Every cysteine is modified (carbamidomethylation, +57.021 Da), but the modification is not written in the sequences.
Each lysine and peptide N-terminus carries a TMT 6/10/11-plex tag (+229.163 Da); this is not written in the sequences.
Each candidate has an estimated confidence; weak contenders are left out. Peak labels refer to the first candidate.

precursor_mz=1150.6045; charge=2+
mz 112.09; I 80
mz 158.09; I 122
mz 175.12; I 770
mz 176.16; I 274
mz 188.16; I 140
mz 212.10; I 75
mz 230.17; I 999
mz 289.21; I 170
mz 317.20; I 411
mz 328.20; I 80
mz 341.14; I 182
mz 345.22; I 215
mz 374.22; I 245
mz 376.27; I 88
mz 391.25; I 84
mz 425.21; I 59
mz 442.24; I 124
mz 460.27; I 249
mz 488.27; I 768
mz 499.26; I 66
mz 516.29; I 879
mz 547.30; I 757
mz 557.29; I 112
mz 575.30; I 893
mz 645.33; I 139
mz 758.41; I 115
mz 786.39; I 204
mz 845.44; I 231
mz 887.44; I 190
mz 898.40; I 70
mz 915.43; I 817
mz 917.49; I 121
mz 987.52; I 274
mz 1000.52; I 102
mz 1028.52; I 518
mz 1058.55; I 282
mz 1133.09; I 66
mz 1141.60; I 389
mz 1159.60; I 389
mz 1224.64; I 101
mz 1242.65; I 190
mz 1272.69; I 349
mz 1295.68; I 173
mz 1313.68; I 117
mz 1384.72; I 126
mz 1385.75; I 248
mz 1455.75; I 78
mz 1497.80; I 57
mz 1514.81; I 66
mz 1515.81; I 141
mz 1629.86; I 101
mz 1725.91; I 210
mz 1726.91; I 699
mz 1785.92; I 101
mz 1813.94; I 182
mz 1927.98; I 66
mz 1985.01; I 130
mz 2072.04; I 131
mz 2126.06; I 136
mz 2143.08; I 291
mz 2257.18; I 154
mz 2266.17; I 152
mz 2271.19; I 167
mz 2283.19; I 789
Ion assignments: 230.17 = whole tag | 575.30 = b4 | 516.29 = y5 | 915.43 = b7 | 175.12 = y1 | 488.27 = b3 | 547.30 = a4 | 1028.52 = b8 | 317.20 = b1 | 1141.60 = b9 | 1159.60 = y12 | 1272.69 = y13 | 1058.55 = y11 | 987.52 = y10 | 460.27 = a3 | 374.22 = b2 | 845.44 = y8 | 345.22 = y3 | 1725.91 = y17 | 786.39 = b6 | 1242.65 = b10 | 887.44 = a7 | 341.14 = PNE internal | 1295.68 = b11-H2O | 289.21 = a1 | 645.33 = y6 | 1384.72 = b12 | 442.24 = y4-NH3 | 158.09 = y1-NH3 | 1313.68 = b11 | 758.41 = y7 | 557.29 = b4-H2O | 1000.52 = a8 | 1224.64 = b10-H2O | 112.09 = imm(R-NH3) | 328.20 = y3-NH3 | 1455.75 = b13 | 212.10 = PN internal | 898.40 = b7-NH3 | 1514.81 = y15 | 499.26 = y5-NH3
Proposed peptides:
#1 SGNSPNEILTAAASLEGNGIR, confident, 99%
Formula: C93[13C]4H163N28[15N]O35 | Matched intensity: 74% | Backbone bonds with an ion: 17 of 20 | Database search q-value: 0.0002 | From protein: VWFA domain-containing protein (NEMVEDRAFT_v1g207953, A7S7E3) | Protein positions: 7128-7148 | Neutral mass: 2299.194 Da

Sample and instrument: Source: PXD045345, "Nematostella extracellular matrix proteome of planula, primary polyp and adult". Taxonomy: Nematostella vectensis. Conditions of this sample: material: decellularized mesoglea (extracellular matrix). The sample was digested using trypsin. The spectra were recorded on Q Exactive.